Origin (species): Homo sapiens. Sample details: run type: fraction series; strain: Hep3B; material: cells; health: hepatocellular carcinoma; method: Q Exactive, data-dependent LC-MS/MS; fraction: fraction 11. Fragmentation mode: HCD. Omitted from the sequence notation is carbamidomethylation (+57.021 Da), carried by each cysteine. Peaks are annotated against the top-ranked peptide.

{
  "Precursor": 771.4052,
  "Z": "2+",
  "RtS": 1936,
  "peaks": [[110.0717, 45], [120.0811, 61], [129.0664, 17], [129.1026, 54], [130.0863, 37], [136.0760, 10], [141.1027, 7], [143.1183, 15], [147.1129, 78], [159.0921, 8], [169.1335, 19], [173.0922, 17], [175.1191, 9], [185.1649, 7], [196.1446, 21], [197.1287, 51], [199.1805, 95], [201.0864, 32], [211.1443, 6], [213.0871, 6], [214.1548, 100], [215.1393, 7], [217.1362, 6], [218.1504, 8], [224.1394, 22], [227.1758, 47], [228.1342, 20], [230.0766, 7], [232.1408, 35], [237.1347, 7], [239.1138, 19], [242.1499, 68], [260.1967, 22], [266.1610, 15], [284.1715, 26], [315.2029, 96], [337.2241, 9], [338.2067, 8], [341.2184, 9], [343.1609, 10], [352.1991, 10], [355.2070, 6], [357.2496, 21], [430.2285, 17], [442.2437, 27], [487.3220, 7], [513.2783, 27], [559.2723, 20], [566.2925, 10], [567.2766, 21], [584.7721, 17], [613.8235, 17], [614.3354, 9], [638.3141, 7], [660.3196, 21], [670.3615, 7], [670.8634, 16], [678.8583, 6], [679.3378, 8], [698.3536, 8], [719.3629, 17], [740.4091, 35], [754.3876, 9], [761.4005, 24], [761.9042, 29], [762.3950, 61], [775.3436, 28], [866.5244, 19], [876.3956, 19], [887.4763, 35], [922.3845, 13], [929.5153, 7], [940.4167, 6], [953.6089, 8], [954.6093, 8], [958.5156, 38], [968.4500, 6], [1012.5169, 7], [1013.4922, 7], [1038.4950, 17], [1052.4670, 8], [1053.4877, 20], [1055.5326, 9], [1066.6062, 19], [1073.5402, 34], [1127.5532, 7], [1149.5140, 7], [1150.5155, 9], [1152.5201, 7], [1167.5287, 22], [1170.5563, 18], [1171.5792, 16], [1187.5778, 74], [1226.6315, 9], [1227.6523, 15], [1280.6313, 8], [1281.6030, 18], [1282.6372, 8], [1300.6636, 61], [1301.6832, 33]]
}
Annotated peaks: a2 (214.1548), II-CO internal (199.1805), y1 (147.1129), y11 (1187.5778), b2 (242.1499), y12 (1300.6636), precursor-H2O^2 (762.3950), immonium F (120.0811), y1-H2O (129.1026), II internal (227.1758), immonium H (110.0717), y9 (958.5156), y1-NH3 (130.0863), y7 (740.4091), y8 (887.4763), y10 (1073.5402), y5 (513.2783), y4 (442.2437), y2 (284.1715), b2-H2O (224.1394), b5-NH3 (567.2766), IN internal (228.1342), y2-H2O (266.1610), IND internal (343.1609), b5-H2O (566.2925), b3-H2O (337.2241), IIN internal (341.2184), y10-H2O (1055.5326), b3-NH3 (338.2067), b13^2 (698.3536), ND internal (230.0766), b9-NH3 (1012.5169), b6-NH3 (638.3141), y3 (355.2070)
What it could be:
1. QIINDAFNLASAHK, probability 0.99
PTMs: none | Bond coverage: 11 of 13 | Protein: Aminopeptidase N (ANPEP, P15144) | Residues: 660-673 | Observed mass: 1540.796 Da